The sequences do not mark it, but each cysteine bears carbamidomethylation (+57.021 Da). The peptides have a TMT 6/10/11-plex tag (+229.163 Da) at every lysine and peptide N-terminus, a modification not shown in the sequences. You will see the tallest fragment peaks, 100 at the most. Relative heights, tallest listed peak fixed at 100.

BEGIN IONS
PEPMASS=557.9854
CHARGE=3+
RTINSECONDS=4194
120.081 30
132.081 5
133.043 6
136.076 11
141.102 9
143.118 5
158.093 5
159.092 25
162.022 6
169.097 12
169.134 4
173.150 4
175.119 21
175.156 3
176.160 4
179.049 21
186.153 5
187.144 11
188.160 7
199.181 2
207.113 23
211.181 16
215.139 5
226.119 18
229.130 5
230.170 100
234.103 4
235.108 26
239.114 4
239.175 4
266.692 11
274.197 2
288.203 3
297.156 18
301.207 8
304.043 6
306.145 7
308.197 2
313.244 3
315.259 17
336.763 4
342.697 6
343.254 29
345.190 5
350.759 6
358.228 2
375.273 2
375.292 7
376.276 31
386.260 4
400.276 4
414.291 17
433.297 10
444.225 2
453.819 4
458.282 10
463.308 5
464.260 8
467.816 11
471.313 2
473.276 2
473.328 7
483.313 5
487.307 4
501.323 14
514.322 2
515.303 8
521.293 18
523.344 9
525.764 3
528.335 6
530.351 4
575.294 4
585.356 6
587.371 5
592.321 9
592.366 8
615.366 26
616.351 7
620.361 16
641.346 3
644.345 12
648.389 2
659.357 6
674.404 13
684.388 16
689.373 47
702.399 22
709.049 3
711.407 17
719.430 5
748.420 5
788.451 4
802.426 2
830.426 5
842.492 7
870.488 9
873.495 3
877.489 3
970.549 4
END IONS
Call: LASNSPALPQAFAR
Confidence: 0.99
Not ruled out: n/a
PTMs: only the fixed ones
Molecular formula: C72[13C]4H123N20[15N]O21
Calculated monoisotopic mass: 1670.9307 Da
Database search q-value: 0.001
Assigned peaks: 120.081 -> Imm-F, 158.093 -> y1-NH3, 175.119 -> y1, 229.130 -> y2-NH3, 230.170 -> whole tag, 297.156 -> internal PQA, 315.259 -> a1, 343.254 -> b1, 345.190 -> y6^2, 414.291 -> b2, 444.225 -> internal PQAF, 464.260 -> y4, 473.328 -> a3, 483.313 -> b3-H2O, 501.323 -> b3, 575.294 -> y5-NH3, 587.371 -> a4, 592.321 -> y5, 615.366 -> b4, 674.404 -> a5, 684.388 -> b5-H2O, 689.373 -> y6, 702.399 -> b5, 842.492 -> a7, 870.488 -> b7, 873.495 -> y8, 970.549 -> y9

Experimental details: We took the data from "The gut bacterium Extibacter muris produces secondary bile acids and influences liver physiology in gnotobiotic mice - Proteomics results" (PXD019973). The biological material was derived from Mus musculus. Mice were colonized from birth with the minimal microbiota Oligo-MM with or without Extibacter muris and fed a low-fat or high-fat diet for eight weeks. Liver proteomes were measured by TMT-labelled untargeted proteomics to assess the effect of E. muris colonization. Experimental condition: material: liver. The proteins were cleaved with trypsin. Analysis was carried out on Q Exactive HF.